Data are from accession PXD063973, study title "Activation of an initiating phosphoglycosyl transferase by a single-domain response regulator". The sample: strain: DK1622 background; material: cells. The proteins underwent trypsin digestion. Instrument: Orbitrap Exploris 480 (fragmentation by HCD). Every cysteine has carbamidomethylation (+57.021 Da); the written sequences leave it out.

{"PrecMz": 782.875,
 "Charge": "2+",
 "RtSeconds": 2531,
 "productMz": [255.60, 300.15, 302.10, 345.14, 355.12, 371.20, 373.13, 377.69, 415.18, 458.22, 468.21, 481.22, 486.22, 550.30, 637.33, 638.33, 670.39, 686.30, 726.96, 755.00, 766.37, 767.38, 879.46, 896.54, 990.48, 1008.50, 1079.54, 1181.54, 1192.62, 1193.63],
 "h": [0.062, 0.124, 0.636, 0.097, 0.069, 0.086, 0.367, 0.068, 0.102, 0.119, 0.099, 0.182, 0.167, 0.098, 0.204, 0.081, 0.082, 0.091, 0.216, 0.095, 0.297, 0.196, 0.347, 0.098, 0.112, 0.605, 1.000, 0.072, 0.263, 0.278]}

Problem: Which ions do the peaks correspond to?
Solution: 550.30: y4, 637.33: y5 +S, 766.37: y6 +E, 879.46: y7 +L, 1008.50: y8 +E, 1079.54: y9 +A, 1192.62: y10 +L, 302.10: b3 +ADD, 373.13: b4 +A, 486.22: b5 +L, 686.30: b7 +AE, 990.48: y8-H2O, 355.12: b4-H2O, 468.21: b5-H2O, 345.14: a4, 458.22: a5, 300.15: internal-DAL, 415.18: internal-DDAL, 1193.63: y10 M+1

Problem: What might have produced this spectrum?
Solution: ADDALAELESFLDR
Confidence in the match: 99%